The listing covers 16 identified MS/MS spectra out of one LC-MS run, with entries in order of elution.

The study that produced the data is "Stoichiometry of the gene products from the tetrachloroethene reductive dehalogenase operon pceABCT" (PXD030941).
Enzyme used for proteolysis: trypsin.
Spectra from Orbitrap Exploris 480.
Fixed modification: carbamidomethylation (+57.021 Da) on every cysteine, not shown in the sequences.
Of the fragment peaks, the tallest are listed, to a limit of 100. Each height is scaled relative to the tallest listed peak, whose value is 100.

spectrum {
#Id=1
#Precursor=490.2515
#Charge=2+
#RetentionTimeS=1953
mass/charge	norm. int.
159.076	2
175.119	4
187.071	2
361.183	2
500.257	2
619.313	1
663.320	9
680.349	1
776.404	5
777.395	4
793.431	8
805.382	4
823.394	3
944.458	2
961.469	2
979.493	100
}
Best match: GEIYRGER
Estimated probability: 99%
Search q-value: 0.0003
Explained peaks:
159.08 a2
175.12 y1
187.07 b2
361.18 y3
500.26 y4-17
619.31 b5
663.32 y5-17
680.35 y5
776.40 y6-17
793.43 y6
805.38 b7
979.49 p

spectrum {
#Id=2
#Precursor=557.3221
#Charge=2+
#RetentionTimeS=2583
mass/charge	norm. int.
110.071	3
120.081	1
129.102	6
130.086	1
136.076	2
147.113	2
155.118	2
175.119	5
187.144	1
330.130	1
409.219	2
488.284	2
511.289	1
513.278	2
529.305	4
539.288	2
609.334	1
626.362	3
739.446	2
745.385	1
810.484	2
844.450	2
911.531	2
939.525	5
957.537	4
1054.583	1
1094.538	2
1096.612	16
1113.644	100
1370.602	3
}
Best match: RLVQEIAER
Estimated probability: 99%
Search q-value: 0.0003
Explained peaks:
175.12 y1
488.28 y4
609.33 b5-17
626.36 b5
739.45 b6
745.39 y6
810.48 b7
844.45 y7
911.53 a8
939.53 b8
957.54 y8
1113.64 p

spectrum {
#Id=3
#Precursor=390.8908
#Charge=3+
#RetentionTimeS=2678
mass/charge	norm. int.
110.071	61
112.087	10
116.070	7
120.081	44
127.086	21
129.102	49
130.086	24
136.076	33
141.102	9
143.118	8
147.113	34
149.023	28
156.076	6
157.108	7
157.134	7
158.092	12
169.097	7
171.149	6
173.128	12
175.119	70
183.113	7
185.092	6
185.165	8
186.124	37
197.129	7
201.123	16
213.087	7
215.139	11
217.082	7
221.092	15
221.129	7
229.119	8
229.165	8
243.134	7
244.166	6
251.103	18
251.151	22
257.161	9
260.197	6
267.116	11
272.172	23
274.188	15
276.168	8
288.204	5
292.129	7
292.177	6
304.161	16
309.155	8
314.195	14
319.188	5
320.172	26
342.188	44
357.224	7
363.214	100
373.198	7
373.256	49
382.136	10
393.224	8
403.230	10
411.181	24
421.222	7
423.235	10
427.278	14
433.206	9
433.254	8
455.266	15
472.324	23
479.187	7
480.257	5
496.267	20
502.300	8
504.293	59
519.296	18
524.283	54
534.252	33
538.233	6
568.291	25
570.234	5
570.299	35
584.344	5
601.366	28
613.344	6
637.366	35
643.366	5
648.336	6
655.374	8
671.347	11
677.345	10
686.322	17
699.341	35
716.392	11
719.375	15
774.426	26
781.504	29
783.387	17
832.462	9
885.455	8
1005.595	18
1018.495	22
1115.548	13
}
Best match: RGQIDEVVVR
Estimated probability: 99%
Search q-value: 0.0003
Explained peaks:
112.09 immonium R-17
157.11 y1-18
158.09 y1-17
175.12 y1
257.16 y2-17
274.19 y2
314.20 a3
342.19 b3
373.26 y3
472.32 y4
570.30 b5
584.34 y5-17
601.37 y5
671.35 a6
699.34 b6
716.39 y6

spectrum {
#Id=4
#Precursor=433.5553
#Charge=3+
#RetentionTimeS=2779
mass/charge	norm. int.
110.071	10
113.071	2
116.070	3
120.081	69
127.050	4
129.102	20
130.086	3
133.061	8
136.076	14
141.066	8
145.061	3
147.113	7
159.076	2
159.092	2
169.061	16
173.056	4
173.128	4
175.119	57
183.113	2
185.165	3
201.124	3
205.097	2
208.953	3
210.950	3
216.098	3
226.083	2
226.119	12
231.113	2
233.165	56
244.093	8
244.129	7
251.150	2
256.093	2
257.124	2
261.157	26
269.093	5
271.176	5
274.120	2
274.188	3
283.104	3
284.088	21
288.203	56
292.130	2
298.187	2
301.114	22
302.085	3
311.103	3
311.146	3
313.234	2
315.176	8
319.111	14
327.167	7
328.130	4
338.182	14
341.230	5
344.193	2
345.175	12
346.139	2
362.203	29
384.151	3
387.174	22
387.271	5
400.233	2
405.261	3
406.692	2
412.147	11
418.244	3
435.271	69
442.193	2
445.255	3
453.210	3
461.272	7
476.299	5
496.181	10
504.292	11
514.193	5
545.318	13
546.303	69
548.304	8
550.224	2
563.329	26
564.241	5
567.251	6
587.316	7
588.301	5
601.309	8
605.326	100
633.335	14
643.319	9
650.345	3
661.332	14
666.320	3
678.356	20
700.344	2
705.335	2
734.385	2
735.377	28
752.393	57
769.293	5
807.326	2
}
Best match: RLAYEVNDYR
Estimated probability: 90%
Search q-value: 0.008
Explained peaks:
136.08 immonium Y
175.12 y1
313.23 a3
338.18 y2
341.23 b3
453.21 y3
476.30 a4
504.29 b4
550.22 y4-17
567.25 y4
633.34 b5
666.32 y5
Probable second peptide in the scan: LFGSVTNK (2+, m/z 433.24): y1 147.11, b2 261.16, y3 362.20, y4 461.27, y5 548.30, b6 605.33, y7 752.39

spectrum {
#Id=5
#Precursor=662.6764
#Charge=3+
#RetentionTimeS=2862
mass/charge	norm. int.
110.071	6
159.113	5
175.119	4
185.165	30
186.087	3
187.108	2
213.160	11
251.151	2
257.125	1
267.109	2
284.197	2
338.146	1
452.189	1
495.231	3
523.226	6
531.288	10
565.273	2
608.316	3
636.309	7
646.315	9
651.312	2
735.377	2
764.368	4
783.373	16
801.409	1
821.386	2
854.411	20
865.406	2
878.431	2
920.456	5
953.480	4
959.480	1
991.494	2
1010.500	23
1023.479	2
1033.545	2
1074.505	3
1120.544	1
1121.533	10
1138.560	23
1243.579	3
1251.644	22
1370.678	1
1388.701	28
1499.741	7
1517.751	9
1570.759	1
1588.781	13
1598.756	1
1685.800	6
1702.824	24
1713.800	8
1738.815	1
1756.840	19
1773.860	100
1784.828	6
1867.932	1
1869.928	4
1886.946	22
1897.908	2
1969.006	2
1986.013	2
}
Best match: VIANAEHLQGVAHDNLER
Estimated probability: 99%
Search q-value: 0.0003
Explained peaks:
110.07 immonium H
175.12 y1
185.17 a2
186.09 int. AN
213.16 b2
251.15 int. HL
257.13 int. ANA
267.11 int. EH
284.20 b3
338.15 int. AEH
452.19 int. NAEH
531.29 y4
646.32 y5
735.38 b7
783.37 y6
854.41 y7
878.43 y16-18^2
953.48 y8
1010.50 y9
1033.55 b10
1120.54 y10-18
1121.53 y10-17
1138.56 y10
1251.64 y11
1388.70 y12
1499.74 y13-18
1517.75 y13
1570.76 y14-18
1588.78 y14
1685.80 y15-17
1702.82 y15
1756.84 y16-17
1773.86 y16
1869.93 y17-17
1886.95 y17
1986.01 p

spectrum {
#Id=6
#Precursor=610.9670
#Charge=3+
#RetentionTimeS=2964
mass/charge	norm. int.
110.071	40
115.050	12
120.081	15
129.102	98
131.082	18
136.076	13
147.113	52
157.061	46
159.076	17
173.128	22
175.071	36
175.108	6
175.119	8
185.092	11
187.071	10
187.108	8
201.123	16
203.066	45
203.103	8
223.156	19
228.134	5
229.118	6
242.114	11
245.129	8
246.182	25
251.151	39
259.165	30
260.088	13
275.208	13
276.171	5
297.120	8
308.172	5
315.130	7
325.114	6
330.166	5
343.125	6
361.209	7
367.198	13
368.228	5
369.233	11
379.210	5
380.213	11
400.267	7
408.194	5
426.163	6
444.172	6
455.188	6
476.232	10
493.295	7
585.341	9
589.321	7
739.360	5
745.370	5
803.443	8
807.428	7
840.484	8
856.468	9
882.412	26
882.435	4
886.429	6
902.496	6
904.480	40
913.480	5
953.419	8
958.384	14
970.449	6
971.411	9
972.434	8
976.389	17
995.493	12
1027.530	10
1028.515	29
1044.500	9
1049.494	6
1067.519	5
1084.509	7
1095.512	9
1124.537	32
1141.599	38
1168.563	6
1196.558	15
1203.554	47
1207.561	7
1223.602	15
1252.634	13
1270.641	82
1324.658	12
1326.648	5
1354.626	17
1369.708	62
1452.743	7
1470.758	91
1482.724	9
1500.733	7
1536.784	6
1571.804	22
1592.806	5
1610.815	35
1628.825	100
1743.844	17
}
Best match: SDGTTVELGDRDYFKK
Estimated probability: 99%
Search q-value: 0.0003
Explained peaks:
120.08 immonium F
129.10 y1-18
131.08 int. GT-28
136.08 immonium Y
147.11 y1
159.08 int. GT
173.13 int. TV-28
175.07 a2
175.11 int. TT-28
185.09 int. TT-18
201.12 int. TV
203.07 b2
203.10 int. TT
229.12 int. VE
260.09 b3
275.21 y2
276.17 int. FK
330.17 int. TVE
343.13 b4-18
426.16 int. DYF
444.17 b5-18
585.34 y4
856.47 y6
1028.52 y8
1141.60 y9
1252.63 y10-18
1270.64 y10
1369.71 y11
1452.74 y12-18
1470.76 y12
1571.80 y13
1610.82 y14-18
1628.83 y14
1743.84 y15

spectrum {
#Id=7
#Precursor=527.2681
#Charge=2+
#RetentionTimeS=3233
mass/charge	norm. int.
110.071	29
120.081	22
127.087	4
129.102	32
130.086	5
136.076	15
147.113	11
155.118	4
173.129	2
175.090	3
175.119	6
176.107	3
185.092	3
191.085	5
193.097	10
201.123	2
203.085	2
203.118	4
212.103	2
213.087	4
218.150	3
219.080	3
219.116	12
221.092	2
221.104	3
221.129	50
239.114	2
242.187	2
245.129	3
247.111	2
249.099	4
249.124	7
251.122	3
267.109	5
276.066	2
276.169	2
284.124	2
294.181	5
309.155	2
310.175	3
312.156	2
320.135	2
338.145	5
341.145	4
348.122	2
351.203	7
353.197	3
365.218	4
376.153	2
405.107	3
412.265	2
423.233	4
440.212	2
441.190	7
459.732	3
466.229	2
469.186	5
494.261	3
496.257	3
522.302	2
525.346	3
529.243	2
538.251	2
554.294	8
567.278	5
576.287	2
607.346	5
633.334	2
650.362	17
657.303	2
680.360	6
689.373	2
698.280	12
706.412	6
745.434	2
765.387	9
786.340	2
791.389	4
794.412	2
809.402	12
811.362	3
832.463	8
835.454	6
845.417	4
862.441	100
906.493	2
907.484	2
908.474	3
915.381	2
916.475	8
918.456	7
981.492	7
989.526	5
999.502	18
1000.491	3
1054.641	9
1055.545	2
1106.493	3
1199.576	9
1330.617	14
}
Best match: M[Oxidation]AEVIEFAK
Estimated probability: 90%
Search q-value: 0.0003
Explained peaks:
120.08 immonium F
129.10 y1-18
130.09 y1-17
147.11 y1
191.09 a2
201.12 y2-17
218.15 y2
219.08 b2
284.12 b3-64
348.12 b3
365.22 y3
494.26 y4
607.35 y5
706.41 y6
835.45 y7
906.49 y8
Probable second peptide in the scan: M[Oxidation]VELTDGFK (2+, m/z 528.26): b2 247.11, y2 294.18, y3 351.20, b3 376.15, y4 466.23, y5 567.28, y6 680.36, y7 809.40, y8 908.47

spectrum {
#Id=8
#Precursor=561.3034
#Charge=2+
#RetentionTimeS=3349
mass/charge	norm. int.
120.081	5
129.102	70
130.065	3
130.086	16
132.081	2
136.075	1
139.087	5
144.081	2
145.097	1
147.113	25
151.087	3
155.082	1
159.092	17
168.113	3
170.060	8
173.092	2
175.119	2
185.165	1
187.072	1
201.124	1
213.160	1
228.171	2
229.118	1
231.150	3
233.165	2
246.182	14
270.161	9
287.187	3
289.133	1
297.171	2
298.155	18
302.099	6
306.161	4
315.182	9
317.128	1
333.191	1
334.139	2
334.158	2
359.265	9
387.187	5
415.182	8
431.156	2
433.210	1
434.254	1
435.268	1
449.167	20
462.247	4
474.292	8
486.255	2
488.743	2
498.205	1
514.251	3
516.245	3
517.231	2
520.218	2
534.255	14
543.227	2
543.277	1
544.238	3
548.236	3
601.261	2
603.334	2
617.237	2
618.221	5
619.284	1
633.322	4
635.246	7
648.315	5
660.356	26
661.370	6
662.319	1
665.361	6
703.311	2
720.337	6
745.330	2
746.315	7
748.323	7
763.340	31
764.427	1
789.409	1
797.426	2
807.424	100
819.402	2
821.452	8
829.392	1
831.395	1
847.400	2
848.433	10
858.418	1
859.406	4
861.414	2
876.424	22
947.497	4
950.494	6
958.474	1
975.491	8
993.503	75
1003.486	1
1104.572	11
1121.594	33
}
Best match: KWFGEDIVK
Estimated probability: 99%
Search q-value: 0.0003
Explained peaks:
120.08 immonium F
129.10 y1-18
130.09 y1-17
147.11 y1
159.09 immonium W
185.17 int. IV-28
187.07 int. GE
201.12 int. DI-28
213.16 int. IV
228.17 y2-18
229.12 int. DI
246.18 y2
287.19 a2
297.17 b2-18
298.16 b2-17
302.10 int. GED
306.16 int. WF-28
315.18 b2
334.14 int. FGE
334.16 int. WF
359.27 y3
415.18 int. GEDI
434.25 a3
449.17 int. FGED
462.25 b3
474.29 y4
488.74 y8-17^2
520.22 int. WFGE
603.33 y5
648.32 b5
660.36 y6
745.33 b6-18
746.32 b6-17
763.34 b6
789.41 y7-18
807.42 y7
848.43 a7
858.42 b7-18
859.41 b7-17
876.42 b7
947.50 a8
958.47 b8-17
975.49 b8
993.50 y8
1121.59 p

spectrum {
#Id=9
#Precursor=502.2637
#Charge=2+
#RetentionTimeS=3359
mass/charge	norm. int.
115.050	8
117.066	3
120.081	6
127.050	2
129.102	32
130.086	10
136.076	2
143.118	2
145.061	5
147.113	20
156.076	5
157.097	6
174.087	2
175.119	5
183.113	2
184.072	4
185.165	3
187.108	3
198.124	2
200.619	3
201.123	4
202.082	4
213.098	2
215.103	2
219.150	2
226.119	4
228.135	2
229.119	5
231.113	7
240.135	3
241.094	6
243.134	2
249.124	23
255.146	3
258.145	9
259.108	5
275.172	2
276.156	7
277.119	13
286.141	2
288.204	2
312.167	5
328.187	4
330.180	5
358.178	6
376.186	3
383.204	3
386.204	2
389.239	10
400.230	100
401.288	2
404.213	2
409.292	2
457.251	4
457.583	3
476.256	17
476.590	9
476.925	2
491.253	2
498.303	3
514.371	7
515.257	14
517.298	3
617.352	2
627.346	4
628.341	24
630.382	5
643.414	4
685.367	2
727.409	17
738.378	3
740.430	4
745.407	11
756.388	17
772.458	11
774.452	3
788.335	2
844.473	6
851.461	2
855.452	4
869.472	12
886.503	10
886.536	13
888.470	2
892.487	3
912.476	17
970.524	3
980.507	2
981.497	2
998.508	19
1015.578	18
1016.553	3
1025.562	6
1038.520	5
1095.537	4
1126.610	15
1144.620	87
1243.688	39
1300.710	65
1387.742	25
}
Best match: EFVLDPGAR
Estimated probability: 98%
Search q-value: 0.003
Explained peaks:
120.08 immonium F
175.12 y1
200.62 y4^2
226.12 int. PGA
249.12 a2
259.11 b2-18
277.12 b2
328.19 int. VLD
358.18 b3-18
376.19 b3
383.20 y4-17
400.23 y4
515.26 y5
628.34 y6
727.41 y7

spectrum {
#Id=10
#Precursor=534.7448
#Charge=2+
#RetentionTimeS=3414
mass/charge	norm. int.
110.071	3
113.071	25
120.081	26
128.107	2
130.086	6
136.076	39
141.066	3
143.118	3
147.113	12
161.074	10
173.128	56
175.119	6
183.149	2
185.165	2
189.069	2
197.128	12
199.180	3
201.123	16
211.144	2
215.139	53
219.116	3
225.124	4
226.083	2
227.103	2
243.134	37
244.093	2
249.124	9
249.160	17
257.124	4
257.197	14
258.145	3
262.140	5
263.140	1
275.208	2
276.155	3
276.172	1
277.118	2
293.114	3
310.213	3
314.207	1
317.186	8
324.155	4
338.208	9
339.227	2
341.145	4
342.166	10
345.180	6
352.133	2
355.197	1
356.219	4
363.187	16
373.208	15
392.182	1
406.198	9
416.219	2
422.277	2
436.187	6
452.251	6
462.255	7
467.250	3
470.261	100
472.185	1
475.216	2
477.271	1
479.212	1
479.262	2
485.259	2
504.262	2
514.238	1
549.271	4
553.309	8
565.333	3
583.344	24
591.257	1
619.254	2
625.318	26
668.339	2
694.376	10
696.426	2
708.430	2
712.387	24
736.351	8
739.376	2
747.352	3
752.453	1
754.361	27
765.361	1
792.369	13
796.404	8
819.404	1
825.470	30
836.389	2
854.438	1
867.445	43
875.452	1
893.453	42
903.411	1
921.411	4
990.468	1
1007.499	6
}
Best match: FEGWLCEK
Estimated probability: 90%
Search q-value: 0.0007
Explained peaks:
120.08 immonium F
130.09 y1-17
147.11 y1
249.12 a2
258.15 y2-18
276.16 y2
277.12 b2
436.19 y3
549.27 y4
792.37 y6
921.41 y7
Probable second peptide in the scan: EIIELPPEK (2+, m/z 534.30): b2 243.13, b3 356.22, y3 373.21, y4 470.26, b4 485.26, y5 583.34, y6 712.39, y7 825.47

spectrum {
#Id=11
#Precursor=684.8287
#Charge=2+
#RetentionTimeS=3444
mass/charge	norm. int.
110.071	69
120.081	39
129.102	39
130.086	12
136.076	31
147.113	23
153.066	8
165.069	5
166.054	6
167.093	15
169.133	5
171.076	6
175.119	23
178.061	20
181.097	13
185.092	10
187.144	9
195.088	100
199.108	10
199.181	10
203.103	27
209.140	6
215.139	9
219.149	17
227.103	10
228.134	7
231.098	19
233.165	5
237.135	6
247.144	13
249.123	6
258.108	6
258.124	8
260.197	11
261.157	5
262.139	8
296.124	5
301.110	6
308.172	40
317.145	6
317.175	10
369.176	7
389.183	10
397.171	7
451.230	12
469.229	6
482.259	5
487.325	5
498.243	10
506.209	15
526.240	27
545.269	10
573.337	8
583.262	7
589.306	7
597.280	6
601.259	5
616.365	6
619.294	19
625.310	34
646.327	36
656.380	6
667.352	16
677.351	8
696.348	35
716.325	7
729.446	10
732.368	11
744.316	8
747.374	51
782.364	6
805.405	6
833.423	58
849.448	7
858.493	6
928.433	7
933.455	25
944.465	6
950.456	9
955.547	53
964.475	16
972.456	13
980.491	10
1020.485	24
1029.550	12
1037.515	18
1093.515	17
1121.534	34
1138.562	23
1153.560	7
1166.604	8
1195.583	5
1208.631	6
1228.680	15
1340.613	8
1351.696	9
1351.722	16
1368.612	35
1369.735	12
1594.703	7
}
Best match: TETGFTIIDEDK
Estimated probability: 99%
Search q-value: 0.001
Explained peaks:
120.08 immonium F
129.10 y1-18
130.09 y1-17
147.11 y1
203.10 a2
231.10 b2
262.14 y2
506.21 y4
619.29 y5
833.42 y7
980.49 y8
1020.49 y9-17
1037.52 y9
1121.53 y10-17
1138.56 y10

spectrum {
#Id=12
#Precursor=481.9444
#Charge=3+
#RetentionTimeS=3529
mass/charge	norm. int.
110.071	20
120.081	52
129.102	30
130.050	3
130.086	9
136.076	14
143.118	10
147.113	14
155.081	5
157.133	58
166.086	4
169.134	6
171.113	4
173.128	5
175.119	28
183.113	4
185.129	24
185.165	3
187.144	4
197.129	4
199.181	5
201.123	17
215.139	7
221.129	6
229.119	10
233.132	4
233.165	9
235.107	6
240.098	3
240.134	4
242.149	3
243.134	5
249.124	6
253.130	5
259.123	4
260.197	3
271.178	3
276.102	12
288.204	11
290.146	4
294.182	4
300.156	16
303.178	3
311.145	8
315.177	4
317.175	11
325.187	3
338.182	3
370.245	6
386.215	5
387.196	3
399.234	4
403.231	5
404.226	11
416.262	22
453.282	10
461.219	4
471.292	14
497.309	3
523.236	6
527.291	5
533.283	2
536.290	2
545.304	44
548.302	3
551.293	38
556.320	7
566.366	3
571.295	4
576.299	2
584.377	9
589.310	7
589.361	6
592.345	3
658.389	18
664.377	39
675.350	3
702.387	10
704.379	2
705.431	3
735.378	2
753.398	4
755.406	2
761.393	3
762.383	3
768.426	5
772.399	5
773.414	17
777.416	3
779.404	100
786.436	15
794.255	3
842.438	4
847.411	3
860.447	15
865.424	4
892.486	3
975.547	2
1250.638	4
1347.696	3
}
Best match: KQITISDLEQLR
Estimated probability: 99%
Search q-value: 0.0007
Explained peaks:
120.08 b2-18^2
175.12 y1
240.13 b2-17
271.18 y2-17
288.20 y2
370.25 b3
399.23 y3-17
416.26 y3
453.28 b4-18
471.29 b4
527.29 y4-18
545.30 y4
566.37 b5-18
584.38 b5
658.39 y5
755.41 y6-18
768.43 b7-18
773.41 y6
786.44 b7
842.44 y7-18
860.45 y7
Probable second peptide in the scan: ALDLFTQR (2+, m/z 482.27): b2 185.13, b3 300.16, y2 303.18, y3 404.23, y4 551.29, y5 664.38, y6 779.40, y7 892.49

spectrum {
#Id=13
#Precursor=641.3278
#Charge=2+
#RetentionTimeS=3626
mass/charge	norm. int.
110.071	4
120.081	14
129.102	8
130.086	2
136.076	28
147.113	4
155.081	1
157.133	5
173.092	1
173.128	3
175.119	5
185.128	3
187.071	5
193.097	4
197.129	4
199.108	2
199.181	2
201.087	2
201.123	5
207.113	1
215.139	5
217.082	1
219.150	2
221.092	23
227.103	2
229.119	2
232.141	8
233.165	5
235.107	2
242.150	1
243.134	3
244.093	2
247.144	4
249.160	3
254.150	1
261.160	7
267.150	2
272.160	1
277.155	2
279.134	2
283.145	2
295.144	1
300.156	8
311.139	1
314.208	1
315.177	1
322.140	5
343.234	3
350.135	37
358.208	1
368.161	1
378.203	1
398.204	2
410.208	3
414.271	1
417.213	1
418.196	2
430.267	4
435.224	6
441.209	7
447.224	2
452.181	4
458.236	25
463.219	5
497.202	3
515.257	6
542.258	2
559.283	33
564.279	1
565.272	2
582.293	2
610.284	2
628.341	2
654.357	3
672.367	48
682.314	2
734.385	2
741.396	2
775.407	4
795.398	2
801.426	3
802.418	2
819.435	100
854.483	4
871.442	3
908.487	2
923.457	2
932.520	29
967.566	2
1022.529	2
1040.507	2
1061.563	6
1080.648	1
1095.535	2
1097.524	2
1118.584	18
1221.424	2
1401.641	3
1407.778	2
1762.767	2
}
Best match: YGEIFLTPEGR
Estimated probability: 99%
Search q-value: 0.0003
Explained peaks:
120.08 immonium F
136.08 immonium Y
175.12 y1
193.10 a2
197.13 int. LT-18
199.11 int. TP
215.14 int. LT
221.09 b2
227.10 int. PE
232.14 y2
233.17 int. IF-28
243.13 int. EI
261.16 int. IF
300.16 int. GEI
322.14 a3
350.14 b3
435.22 a4
441.21 y4-17
447.22 int. GEIF
458.24 y4
463.22 b4
542.26 y5-17
559.28 y5
582.29 a5
610.28 b5
654.36 y6-18
672.37 y6
801.43 y7-18
819.44 y7
932.52 y8
1061.56 y9
1118.58 y10
Probable second peptide in the scan: DAGMLIDATYGR (2+, m/z 641.81): b2 187.07, b3 244.09, y6 682.31, y7 795.40, y8 908.49

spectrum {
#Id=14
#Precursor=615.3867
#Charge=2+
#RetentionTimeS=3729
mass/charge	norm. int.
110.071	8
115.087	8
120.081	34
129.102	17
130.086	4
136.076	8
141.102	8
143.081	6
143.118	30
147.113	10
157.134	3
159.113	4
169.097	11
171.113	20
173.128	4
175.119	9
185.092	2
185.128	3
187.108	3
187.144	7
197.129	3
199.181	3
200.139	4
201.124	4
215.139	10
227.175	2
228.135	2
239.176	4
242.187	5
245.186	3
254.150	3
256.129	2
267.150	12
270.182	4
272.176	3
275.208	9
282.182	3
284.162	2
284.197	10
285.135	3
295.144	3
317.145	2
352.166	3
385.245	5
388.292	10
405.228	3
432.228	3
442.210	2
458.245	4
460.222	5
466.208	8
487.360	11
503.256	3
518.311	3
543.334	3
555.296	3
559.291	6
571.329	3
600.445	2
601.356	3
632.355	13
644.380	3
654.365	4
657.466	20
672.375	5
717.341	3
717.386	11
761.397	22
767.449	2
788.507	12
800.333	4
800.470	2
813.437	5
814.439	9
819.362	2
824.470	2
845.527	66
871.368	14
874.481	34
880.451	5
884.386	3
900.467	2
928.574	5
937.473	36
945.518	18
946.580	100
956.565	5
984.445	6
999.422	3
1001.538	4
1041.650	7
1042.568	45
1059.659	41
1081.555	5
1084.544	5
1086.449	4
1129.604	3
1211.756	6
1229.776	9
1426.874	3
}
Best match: GLLTGMGIVLKK
Estimated probability: 99%
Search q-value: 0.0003
Explained peaks:
129.10 y1-18
130.09 y1-17
143.12 a2
147.11 y1
171.11 b2
270.18 int. GIV
275.21 y2
284.20 b3
385.25 b4
388.29 y3
487.36 y4
555.30 b6-18
600.45 y5
657.47 y6
788.51 y7
824.47 b9-18
845.53 y8
928.57 y9-18
946.58 y9
1041.65 y10-18
1059.66 y10
Probable second peptide in the scan: VSPALENLVMR (2+, m/z 614.84): y1 175.12, b2 187.11, b3 284.16, y3 405.23, y4 518.31, y5 632.36, y6 761.40, y7 874.48, y8 945.52, y9 1042.57, y10 1129.60

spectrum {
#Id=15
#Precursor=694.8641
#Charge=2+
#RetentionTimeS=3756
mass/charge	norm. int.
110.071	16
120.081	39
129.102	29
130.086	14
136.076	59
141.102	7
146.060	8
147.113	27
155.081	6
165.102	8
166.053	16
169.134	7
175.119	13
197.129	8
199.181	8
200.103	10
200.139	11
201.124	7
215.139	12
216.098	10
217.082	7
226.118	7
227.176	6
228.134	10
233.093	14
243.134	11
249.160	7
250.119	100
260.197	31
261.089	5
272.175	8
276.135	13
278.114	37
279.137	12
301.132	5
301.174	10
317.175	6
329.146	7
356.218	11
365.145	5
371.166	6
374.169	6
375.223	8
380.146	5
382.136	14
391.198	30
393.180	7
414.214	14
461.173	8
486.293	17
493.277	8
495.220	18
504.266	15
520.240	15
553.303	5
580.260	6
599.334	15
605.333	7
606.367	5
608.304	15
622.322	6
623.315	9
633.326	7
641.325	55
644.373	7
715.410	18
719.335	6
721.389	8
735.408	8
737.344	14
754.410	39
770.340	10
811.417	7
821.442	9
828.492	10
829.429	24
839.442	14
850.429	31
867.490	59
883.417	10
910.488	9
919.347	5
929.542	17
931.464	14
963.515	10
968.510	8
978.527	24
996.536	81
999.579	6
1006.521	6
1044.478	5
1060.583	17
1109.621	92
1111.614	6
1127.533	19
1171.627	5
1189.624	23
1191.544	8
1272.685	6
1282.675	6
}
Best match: AQEMTIALLQDR
Estimated probability: 90%
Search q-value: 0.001
Explained peaks:
175.12 y1
200.10 b2
329.15 b3
644.37 y5
715.41 y6
828.49 y7
929.54 y8
1060.58 y9
1189.62 y10
Probable second peptide in the scan: NYLELLHEDLK (2+, m/z 693.87): y1 147.11, y2 260.20, b2 278.11, y3 375.22, b3 391.20, y4 504.27, b4 520.24, b5 633.33, y5 641.33, y6 754.41, y7 867.49, y8 996.54, y9 1109.62, b9 1127.53, y10 1272.69

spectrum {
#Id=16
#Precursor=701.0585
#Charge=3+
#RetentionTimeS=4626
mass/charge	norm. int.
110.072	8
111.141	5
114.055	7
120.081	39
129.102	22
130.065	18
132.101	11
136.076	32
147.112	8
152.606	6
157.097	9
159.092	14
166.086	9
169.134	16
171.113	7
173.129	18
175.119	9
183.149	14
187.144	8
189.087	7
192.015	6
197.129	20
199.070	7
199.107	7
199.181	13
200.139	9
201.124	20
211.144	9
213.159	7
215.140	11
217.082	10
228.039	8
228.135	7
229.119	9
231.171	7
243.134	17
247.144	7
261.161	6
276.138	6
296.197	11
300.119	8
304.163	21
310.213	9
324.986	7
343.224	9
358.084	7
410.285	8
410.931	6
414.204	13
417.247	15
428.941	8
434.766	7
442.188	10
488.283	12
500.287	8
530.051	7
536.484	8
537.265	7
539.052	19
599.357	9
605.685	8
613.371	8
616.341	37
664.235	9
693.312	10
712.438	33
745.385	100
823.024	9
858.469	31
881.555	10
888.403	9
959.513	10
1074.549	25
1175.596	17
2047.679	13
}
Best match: LPVVFGVLTTDTIEQAIER
Estimated probability: 99%
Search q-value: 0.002
Explained peaks:
120.08 immonium F
175.12 y1
183.15 a2
211.14 b2
296.20 int. PVV
304.16 y2
310.21 b3
417.25 y3
488.28 y4
500.29 int. PVVFG
599.36 int. PVVFGV
613.37 b6
616.34 y5
712.44 b7
745.39 y6
858.47 y7
959.51 y8
1074.55 y9
1175.60 y10